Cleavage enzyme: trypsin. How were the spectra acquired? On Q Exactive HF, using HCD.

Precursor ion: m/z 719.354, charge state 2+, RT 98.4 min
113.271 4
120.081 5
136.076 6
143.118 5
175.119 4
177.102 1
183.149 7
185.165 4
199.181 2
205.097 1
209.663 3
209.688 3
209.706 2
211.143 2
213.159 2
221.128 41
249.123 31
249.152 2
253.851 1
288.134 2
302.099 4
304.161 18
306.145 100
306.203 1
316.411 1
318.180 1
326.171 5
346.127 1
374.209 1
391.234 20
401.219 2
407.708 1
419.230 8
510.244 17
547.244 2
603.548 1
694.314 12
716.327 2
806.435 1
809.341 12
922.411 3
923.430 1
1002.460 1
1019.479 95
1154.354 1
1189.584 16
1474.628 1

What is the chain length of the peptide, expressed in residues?
Number of residues: 12.

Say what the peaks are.
175.119 is y1 +R | 304.161 is y2 +E | 547.244 is y4 +QD | 694.314 is y5 +F | 809.341 is y6 +D | 1019.479 is y8 +PI | 510.244 is y8++ | 1189.584 is y10 +GL | 249.123 is b2 +TF | 306.145 is b3 +G | 419.230 is b4 +L | 1002.460 is y8-NH3 | 288.134 is b3-H2O | 401.219 is b4-H2O | 221.128 is a2 | 391.234 is a4 | 177.102 is internal FG-CO | 183.149 is internal LP-CO | 205.097 is internal FG | 211.143 is internal LP | 318.180 is internal FGL | 326.171 is internal PID | 716.327 is internal PIDFQD | 120.081 is F immonium

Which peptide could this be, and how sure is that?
{"TFGLPIDFQDER": "99%"}

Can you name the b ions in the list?
b2, b3 and b4.

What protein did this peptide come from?
Putative pre-16S rRNA nuclease (BSQ49_03705, A0A3S6QSV7, Liquorilactobacillus hordei), residues 87 to 98.

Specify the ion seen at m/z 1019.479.
Ion: y8. m/z: 1019.479. Corresponds to the last 8 residues (PIDFQDER), charge 1+.

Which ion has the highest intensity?
The identity of the m/z 306.145 peak is b3: the first 3 residues (TFG), charge 1+.